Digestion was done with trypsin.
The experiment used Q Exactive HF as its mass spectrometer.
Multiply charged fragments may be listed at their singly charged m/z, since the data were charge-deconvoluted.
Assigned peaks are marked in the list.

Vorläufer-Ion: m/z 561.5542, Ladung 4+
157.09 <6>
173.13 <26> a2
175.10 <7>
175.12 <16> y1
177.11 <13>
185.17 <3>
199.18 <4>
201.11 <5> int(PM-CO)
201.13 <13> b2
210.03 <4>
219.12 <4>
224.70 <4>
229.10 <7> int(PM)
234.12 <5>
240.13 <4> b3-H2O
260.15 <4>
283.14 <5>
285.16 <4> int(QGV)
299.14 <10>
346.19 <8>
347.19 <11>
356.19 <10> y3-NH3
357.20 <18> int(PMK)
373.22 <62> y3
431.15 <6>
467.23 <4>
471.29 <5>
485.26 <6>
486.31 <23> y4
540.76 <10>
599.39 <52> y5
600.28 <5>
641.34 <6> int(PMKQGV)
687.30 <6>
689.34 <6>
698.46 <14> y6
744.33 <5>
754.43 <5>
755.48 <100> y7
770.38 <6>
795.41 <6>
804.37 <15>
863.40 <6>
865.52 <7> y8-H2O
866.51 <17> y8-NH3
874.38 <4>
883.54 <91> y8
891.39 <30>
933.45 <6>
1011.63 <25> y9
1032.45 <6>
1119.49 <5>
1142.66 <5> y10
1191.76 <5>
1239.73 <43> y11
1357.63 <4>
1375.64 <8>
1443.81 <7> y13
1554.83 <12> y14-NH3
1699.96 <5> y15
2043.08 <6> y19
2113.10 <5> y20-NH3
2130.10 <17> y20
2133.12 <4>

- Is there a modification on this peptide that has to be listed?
  The answer is no.

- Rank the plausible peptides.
  ISGGNDKQGFPMKQGVLLPTR
Probability correct: 99%

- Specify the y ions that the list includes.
  y1, y3, y4, y5, y6, y7, y8, y9, y10, y11, y13, y15, y19 and y20.

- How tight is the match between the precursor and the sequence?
  Using the theoretical m/z of 561.5546, one obtains an error of -0.7 ppm.

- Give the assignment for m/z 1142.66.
  Ion y10 is the peak at m/z 1142.66: the last 10 residues (MKQGVLLPTR), charge 1+.